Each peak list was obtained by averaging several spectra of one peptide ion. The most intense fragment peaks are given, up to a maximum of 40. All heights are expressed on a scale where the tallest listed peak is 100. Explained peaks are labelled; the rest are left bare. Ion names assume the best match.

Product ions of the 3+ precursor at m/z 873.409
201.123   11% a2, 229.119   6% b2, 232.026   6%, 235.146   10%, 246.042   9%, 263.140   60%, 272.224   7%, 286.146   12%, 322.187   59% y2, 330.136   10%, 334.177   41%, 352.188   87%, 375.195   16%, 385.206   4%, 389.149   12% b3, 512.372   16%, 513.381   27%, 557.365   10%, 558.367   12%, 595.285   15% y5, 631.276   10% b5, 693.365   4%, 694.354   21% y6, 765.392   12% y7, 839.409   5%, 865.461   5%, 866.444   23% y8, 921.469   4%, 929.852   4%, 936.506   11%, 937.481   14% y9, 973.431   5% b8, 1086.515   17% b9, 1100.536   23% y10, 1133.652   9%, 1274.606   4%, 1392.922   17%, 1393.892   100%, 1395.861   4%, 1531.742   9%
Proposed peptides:
1. VEC[Carbamidomethyl]LELDNLMETAYATAVSAN[Deamidated]FR 99%
Modifications: carbamidomethylation on C3 and deamidation on N21
Cleavages seen: 12 of 22
Source protein: Succinate dehydrogenase flavoprotein subunit (sdhA, P0AC41)
Protein positions: 511-533

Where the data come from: Taxonomy: Escherichia coli. Fragmentation | HCD.